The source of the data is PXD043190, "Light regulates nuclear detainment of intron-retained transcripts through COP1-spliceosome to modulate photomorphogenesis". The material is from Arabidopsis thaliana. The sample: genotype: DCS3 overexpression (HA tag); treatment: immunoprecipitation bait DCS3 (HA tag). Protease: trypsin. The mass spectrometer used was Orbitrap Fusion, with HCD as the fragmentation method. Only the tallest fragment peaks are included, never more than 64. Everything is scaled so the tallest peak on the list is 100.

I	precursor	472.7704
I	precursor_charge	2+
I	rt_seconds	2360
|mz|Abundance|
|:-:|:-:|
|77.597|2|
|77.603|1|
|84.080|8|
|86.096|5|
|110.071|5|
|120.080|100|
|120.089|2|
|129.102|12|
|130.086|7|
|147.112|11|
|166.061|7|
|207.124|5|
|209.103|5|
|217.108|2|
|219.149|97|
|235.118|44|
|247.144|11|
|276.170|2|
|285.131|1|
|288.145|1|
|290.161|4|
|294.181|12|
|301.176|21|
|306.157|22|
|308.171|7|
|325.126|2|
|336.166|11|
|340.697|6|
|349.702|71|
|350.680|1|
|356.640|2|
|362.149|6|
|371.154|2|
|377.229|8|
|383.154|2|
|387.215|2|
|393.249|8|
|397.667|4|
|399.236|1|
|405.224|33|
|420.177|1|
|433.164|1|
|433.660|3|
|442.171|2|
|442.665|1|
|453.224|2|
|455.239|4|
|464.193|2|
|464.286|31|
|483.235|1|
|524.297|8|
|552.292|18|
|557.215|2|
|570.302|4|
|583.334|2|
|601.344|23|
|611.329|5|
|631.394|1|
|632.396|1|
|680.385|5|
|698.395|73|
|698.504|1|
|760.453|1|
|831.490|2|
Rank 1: FVPHAVFK
Match confidence: 99%
Modified residues: none; Elemental formula: C48H69N11O9; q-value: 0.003; Measured neutral mass: 943.526 Da
Peaks accounted for: 147.112 -> y1 | 294.181 -> y2 | 393.249 -> y3 | 464.286 -> y4 | 601.344 -> y5 | 301.176 -> y5^2 | 698.395 -> y6 | 349.702 -> y6^2 | 399.236 -> y7^2 | 247.144 -> b2 | 552.292 -> b5 | 129.102 -> y1-H2O | 130.086 -> y1-NH3 | 276.170 -> y2-H2O | 219.149 -> a2 | 524.297 -> a5 | 207.124 -> internal PH-CO | 209.103 -> internal HA | 235.118 -> internal PH | 306.157 -> internal PHA | 308.171 -> internal HAV | 405.224 -> internal VPHA | 455.239 -> internal HAVF | 84.080 -> immonium K-NH3 | 110.071 -> immonium H | 120.080 -> immonium F